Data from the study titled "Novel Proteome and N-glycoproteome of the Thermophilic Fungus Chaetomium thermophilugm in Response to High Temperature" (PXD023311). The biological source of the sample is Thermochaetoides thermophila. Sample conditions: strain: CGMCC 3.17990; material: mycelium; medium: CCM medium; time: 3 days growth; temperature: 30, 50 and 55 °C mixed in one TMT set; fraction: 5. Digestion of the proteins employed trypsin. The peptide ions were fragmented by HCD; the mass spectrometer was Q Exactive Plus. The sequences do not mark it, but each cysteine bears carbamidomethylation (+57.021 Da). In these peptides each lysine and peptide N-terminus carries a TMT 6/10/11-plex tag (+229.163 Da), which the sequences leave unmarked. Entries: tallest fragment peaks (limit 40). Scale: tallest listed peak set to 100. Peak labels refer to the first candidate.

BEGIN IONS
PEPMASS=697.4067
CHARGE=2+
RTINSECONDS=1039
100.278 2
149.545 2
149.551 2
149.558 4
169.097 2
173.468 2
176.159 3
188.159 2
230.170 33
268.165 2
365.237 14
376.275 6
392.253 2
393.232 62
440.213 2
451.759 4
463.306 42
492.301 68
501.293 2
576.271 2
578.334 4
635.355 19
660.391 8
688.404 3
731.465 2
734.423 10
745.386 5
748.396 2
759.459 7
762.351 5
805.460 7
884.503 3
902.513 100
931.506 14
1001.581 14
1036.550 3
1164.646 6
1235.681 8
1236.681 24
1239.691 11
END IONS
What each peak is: 376.275 y1 +K, 463.306 y2 +S, 578.334 y3 +D, 635.355 y4 +G, 734.423 y5 +V, 805.460 y6 +A, 902.513 y7 +P, 451.759 y7++, 1001.581 y8 +V, 501.293 y8++, 393.232 b1 +Y, 492.301 b2 +V, 660.391 b4 +PA, 759.459 b5 +V, 931.506 b7 +GD, 884.503 y7-H2O, 365.237 a1, 731.465 a5, 688.404 precursor-H2O++, 169.097 PA internal, 268.165 VPA internal, 440.213 PAVGD internal, 230.170 intact tag
Best match: YVPAVGDSK
Estimated probability: 99%
Alternatives: -
Formula: C58[13C]8H106N12[15N]2O18 | Bonds covered: 8 of 8 | Protein match: inositol-3-phosphate synthase (CTHT_0052500, G0SDP4) | Residues: 424-432 | Observed mass: 1392.799 Da | Residues whose order the peaks leave open: none